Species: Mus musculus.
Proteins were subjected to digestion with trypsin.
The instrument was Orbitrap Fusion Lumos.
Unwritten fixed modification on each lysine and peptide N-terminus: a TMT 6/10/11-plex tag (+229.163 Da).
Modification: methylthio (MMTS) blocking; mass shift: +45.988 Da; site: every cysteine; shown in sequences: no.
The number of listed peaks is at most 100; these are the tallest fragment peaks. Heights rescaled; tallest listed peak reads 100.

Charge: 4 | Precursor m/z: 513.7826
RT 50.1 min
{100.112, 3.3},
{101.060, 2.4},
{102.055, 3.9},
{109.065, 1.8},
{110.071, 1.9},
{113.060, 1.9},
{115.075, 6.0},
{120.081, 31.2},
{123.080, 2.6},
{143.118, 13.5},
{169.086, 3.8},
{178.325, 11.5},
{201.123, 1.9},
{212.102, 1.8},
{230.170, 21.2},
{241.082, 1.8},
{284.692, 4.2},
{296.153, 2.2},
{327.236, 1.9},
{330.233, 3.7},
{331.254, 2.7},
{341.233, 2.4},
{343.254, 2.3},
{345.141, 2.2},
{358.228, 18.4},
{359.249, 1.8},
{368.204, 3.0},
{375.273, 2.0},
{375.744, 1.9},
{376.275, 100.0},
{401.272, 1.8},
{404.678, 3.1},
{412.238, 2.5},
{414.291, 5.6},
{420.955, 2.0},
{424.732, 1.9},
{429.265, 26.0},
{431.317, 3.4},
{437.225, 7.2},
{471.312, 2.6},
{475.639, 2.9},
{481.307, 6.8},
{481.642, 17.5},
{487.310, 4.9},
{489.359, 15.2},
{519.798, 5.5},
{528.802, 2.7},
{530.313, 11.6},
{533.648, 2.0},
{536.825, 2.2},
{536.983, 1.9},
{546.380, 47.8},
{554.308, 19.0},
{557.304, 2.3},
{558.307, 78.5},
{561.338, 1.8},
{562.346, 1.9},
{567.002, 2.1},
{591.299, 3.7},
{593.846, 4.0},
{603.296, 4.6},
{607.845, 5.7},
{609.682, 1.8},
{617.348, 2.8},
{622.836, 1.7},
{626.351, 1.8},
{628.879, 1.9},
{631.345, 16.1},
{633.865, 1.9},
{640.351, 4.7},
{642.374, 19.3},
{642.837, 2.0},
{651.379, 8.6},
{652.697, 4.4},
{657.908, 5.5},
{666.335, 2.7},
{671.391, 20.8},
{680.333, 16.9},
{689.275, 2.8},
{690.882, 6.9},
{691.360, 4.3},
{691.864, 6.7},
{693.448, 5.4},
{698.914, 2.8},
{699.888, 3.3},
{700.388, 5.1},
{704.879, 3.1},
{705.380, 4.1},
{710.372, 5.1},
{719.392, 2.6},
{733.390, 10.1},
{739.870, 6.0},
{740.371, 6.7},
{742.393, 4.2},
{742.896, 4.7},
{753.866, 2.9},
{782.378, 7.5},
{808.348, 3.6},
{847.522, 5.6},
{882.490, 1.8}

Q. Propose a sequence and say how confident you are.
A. QAELPNRS[Phospho]PGFGIK
Confidence in the match: firm, 99%

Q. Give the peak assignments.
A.
376.275: y1+
558.307: b3+
546.380: y3+
120.081: imm. F
429.265: b2+
230.170: tag ion
671.391: b4+
642.374: y10-H3PO4++
554.308: b8-H3PO4++
358.228: b1+
680.333: b10++
631.345: b10-H3PO4++
489.359: y2+
530.313: a3+
733.390: b12-H3PO4++
782.378: b12++
691.864: y10++ isotope
847.522: y6+
519.798: b7++
693.448: y4+
603.296: b8++
691.360: y10++
705.380: b11-H3PO4++ isotope
593.846: y9-H3PO4++
102.055: imm. E
330.233: a1+
704.879: b11-H3PO4++
368.204: PNR internal
753.866: b11++
689.275: PNRS[Phospho]PG internal
698.914: y11-H3PO4++
412.238: b2-NH3+
536.825: y8-H3PO4++
642.837: y9++
401.272: a2+
359.249: y1-NH3+
212.102: PN internal
882.490: b6+

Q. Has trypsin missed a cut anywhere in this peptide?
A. 1 in total, after R7.

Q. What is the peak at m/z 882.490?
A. What appears at m/z 882.490 is b6+, namely the first 6 residues (QAELPN), charge 1+.

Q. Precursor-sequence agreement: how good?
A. The calculated m/z equals 513.7815; accordingly, the error equals +2.1 ppm.

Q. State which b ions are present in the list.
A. b1, b2, b3, b4, b6, b7, b8, b10, b11 and b12.